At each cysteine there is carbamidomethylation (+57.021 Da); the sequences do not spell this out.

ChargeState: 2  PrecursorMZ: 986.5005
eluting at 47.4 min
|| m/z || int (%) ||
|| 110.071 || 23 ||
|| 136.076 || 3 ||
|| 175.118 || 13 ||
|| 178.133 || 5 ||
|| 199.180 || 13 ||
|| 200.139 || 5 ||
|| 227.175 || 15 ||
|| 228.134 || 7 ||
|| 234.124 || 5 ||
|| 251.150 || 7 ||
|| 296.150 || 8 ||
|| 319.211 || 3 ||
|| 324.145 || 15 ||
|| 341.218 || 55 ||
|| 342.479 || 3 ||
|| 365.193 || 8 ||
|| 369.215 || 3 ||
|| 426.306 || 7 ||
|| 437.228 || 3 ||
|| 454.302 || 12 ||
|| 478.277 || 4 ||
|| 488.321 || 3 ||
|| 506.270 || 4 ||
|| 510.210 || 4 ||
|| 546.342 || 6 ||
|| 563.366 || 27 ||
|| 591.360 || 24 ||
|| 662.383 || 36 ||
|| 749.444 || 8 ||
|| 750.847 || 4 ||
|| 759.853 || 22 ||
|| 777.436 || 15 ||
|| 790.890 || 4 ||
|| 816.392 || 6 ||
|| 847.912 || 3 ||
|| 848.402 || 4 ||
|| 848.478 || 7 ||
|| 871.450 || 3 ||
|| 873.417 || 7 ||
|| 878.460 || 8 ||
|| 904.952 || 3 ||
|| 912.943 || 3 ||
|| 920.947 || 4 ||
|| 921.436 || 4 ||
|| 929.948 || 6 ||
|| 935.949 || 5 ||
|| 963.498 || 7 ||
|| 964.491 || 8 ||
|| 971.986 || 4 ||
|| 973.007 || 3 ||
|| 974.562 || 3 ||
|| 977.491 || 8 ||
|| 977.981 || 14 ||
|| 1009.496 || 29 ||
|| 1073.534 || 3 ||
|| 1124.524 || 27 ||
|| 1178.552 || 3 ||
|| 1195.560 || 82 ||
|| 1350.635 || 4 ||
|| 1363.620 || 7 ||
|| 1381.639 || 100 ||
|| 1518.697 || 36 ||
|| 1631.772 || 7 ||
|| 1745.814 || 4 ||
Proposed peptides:
1. LINLHWADMTDSSSLIR	confident
Modified residues: none | Molecular formula: C86H138N24O27S | Mass error: -1.0 ppm | Matched intensity: 89% | Cleavages seen: 11 of 16 | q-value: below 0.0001 | Measured neutral mass: 1970.986 Da | Order taken from the database: T10-D11, S14-I16
Annotation: 175.118 -> y1, 488.321 -> y4, 662.383 -> y6, 878.460 -> y8, 1009.496 -> y9, 1124.524 -> y10, 1195.560 -> y11, 1381.639 -> y12, 1518.697 -> y13, 759.853 -> y13++, 1631.772 -> y14, 816.392 -> y14++, 1745.814 -> y15, 873.417 -> y15++, 227.175 -> b2, 341.218 -> b3, 454.302 -> b4, 591.360 -> b5, 777.436 -> b6, 848.478 -> b7, 963.498 -> b8, 1363.620 -> y12-H2O, 750.847 -> y13-H2O++, 920.947 -> y16-H2O++, 921.436 -> y16-NH3++, 199.180 -> a2, 426.306 -> a4, 563.366 -> a5, 749.444 -> a6, 977.491 -> prec-H2O++, 977.981 -> prec-NH3++, 200.139 -> internal IN-CO, 228.134 -> internal IN, 251.150 -> internal LH, 296.150 -> internal HW-CO, 324.145 -> internal HW, 365.193 -> internal NLH, 437.228 -> internal LHW, 478.277 -> internal INLH, 510.210 -> internal HWAD, 110.071 -> immonium H

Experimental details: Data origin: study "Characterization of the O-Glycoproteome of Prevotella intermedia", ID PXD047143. Sample from Prevotella intermedia ATCC 25611 = DSM 20706. The sample: strain: ATCC 25611. Cleavage enzyme: trypsin. Instrument: Orbitrap Fusion Lumos.